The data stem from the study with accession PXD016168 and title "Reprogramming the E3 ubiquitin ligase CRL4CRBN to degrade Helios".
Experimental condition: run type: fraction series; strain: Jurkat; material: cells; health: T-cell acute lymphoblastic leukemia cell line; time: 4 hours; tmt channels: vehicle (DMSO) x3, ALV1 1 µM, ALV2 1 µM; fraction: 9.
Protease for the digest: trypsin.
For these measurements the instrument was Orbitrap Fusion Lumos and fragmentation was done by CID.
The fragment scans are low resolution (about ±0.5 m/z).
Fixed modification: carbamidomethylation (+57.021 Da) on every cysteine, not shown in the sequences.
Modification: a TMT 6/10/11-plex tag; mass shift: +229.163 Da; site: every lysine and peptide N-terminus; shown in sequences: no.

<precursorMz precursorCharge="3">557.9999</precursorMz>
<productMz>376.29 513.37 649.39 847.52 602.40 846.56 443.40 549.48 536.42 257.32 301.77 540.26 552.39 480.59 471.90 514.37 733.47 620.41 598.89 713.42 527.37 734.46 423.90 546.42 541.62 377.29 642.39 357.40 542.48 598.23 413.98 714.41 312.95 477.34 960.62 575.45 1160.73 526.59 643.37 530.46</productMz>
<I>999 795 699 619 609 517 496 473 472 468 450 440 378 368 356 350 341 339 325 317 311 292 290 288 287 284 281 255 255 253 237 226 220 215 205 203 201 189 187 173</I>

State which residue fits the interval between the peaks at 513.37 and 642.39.
The two peaks differ by 129.02; this matches glutamate (E), residue mass 129.04.

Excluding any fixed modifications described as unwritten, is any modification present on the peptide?
No reportable modification.

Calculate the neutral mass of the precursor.
The value is 1670.978 Da, the product of (m/z − 1.00728) and 3.

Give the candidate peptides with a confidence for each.
QFDLLLAEHK
Conf.: 99%

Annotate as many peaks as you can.
257.32 y2^2, 357.40 y4^2, 376.29 y1, 377.29 y1+i, 413.98 y5^2, 423.90 b5^2, 477.34 a2, 480.59 b6^2, 513.37 y2, 514.37 y2+i, 552.39 precursor-18^3, 575.45 y8-18^2, 602.40 b3-18, 620.41 b3, 642.39 y3, 713.42 y4, 733.47 b4, 846.56 b5

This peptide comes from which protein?
Ataxin-7-like protein 1 (ATXN7L1, Q9ULK2), residues 331 to 340.